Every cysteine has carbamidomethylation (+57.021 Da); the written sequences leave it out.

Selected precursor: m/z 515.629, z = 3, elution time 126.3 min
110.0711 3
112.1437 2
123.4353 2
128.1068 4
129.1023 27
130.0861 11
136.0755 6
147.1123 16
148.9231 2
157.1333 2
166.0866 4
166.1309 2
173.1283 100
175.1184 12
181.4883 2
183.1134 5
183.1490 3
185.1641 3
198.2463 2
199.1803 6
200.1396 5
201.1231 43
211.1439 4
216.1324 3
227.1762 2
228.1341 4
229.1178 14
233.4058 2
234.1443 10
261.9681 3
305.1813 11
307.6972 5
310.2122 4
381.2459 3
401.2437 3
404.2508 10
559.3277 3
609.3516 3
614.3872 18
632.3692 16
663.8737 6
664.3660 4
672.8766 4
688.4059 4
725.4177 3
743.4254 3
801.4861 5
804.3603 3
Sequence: SIQVM[Oxidation]KVEPIVASK
Probability correct: 99%
Formula: C68H121N17O21S; Calculated mass: 1543.8644 Da; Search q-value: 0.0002
Annotation: a2 = 173.1283, b2 = 201.1231, y1-H2O = 129.1023, y6 = 614.3872, y1 = 147.1123, internal-VE = 229.1178, y1-NH3 = 130.0861, y3 = 305.1813, y4 = 404.2508, y2 = 234.1443, y12-H2O++ = 663.8737, internal-QV-CO = 200.1396, y6++ = 307.6972, b2-H2O = 183.1134, internal-PI = 211.1439, y12++ = 672.8766, y12-NH3++ = 664.3660, internal-PIV = 310.2122, internal-QV = 228.1341, y7-H2O = 725.4177, y7 = 743.4254, internal-PI-CO = 183.1490, y2-H2O = 216.1324, internal-PIVA = 381.2459

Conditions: Organism of origin: Trichoplax sp. H2. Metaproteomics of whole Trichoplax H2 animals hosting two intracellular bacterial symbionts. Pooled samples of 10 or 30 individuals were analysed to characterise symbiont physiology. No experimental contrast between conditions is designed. The protease here was trypsin. Spectra were recorded on Q Exactive using HCD fragmentation.